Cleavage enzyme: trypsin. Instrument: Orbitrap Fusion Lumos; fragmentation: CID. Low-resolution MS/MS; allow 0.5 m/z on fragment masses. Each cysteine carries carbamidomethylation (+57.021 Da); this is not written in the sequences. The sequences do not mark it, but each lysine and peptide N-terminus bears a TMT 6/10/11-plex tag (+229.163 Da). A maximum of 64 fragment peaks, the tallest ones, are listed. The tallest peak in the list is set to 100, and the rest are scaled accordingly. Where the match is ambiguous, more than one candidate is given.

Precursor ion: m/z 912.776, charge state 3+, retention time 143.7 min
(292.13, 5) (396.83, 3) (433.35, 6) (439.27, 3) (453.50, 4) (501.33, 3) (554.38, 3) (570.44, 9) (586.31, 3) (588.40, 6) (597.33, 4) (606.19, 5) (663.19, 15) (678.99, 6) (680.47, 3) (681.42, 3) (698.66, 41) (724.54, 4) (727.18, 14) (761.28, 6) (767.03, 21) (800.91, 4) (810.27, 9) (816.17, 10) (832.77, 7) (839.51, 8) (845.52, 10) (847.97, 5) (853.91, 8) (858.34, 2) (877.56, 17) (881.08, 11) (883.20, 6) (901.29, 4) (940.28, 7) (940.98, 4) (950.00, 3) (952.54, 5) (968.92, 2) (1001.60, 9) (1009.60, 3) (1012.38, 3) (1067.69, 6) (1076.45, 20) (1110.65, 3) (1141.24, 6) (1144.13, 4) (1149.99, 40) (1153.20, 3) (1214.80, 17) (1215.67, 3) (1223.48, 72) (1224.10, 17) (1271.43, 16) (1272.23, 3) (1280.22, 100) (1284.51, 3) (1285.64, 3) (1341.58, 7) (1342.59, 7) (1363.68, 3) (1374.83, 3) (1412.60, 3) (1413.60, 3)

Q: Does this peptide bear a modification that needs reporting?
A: Yes. Modification(s): oxidation on M9.

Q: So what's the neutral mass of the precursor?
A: Multiplying (m/z − 1.00728) by 3 gives a neutral mass of 2735.306 Da.

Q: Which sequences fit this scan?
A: HTGPGILSM[+15.9949]ANAGPNTNGSQFFIC
Estimated probability: 99%
Alternative assignments: n/a

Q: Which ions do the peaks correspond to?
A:
y(2): 292.13
b(6)^2: 396.83
y(3): 439.27
b(9)^2: 570.44
y(4): 586.31
b(11)^2: 663.19
b(12)^2: 698.66
b(13)^2: 727.18
y(7): 858.34
a(7): 877.56
b(16)^2: 883.20
b(20)^2: 1076.45
b(21)^2: 1149.99
b(22)^2: 1223.48
b(23)-17^2: 1271.43
y(11): 1284.51
y(12): 1341.58
y(13): 1412.60
y(13) iso1: 1413.60

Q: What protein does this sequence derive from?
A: Peptidyl-prolyl cis-trans isomerase A (PPIA, P62937), residues 92 to 115.